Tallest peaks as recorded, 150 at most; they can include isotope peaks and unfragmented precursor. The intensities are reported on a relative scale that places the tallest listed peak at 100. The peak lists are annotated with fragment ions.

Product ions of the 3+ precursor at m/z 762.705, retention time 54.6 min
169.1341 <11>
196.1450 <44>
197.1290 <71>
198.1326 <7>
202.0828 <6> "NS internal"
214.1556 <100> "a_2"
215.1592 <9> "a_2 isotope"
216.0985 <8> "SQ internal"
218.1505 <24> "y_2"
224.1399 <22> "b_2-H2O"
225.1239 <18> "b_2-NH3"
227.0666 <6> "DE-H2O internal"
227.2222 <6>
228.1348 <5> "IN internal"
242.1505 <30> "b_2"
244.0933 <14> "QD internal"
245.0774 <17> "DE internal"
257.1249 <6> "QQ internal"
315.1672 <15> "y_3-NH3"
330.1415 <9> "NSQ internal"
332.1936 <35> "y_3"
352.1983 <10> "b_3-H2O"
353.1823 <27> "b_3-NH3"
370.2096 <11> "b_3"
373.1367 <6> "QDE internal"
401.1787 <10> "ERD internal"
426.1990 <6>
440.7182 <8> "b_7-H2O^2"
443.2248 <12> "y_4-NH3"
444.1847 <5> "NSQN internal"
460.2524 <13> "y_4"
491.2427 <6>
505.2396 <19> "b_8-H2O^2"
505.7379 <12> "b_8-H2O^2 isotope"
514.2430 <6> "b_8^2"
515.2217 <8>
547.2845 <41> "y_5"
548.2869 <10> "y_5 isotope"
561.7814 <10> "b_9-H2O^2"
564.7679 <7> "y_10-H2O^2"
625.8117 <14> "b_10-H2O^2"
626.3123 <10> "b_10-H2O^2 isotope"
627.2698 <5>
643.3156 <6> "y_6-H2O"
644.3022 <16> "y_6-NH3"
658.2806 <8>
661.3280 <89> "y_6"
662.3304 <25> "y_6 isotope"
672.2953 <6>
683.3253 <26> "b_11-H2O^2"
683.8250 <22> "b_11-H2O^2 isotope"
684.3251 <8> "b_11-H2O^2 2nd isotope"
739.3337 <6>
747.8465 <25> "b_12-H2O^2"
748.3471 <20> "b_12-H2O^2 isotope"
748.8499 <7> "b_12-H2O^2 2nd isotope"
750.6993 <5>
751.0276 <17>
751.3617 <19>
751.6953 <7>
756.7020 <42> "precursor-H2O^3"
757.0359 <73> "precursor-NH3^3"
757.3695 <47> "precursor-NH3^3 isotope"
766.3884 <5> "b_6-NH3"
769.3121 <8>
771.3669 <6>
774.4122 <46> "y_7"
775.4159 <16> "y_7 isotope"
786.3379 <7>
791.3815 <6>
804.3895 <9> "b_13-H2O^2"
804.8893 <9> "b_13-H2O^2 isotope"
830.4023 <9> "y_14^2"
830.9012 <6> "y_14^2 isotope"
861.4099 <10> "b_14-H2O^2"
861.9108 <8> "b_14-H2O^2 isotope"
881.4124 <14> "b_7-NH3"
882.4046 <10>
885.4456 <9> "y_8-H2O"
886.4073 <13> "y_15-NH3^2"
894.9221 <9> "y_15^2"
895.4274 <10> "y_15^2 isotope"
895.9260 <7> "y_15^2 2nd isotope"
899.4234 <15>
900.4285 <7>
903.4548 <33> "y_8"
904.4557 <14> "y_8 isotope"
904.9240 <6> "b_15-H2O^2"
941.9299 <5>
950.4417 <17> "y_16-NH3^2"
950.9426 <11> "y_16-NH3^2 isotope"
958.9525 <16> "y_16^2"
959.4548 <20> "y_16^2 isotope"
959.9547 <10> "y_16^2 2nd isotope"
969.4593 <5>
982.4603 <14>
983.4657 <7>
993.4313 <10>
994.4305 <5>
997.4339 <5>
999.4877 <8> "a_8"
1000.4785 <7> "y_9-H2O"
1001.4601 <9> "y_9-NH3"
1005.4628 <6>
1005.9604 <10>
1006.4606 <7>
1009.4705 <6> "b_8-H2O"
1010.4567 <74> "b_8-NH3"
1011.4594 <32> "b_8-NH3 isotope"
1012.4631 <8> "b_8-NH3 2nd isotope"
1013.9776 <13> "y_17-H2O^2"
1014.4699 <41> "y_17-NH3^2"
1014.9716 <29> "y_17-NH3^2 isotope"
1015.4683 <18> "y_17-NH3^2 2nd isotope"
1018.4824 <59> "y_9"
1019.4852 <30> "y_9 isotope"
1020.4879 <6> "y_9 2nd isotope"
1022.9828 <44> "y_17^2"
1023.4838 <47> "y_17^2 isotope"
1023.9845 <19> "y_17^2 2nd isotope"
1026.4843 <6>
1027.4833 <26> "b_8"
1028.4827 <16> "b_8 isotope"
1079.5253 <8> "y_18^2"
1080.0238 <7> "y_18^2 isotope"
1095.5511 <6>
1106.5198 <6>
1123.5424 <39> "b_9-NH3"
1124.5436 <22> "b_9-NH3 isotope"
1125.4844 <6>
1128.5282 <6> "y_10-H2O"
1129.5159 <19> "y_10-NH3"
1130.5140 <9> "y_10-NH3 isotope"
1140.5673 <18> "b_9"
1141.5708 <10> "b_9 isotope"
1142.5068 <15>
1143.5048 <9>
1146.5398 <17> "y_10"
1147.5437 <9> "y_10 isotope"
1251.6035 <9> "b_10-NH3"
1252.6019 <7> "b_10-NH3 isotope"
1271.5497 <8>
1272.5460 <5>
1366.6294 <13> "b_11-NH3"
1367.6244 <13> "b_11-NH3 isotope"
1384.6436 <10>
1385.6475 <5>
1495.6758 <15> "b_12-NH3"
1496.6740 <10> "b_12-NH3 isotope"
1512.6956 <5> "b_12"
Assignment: QIQQERDELQDEINSQNAK (confidence 0.99)
Elemental formula: C92H152N30O38
Bonds covered: 15 of 18
Organism: Danio rerio
Order not fixed by the main ion series: R6-E8, A18-K19

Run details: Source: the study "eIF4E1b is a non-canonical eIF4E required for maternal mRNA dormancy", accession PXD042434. The biological source of the sample is Danio rerio. The protease here was trypsin. Precursor fragmentation: HCD.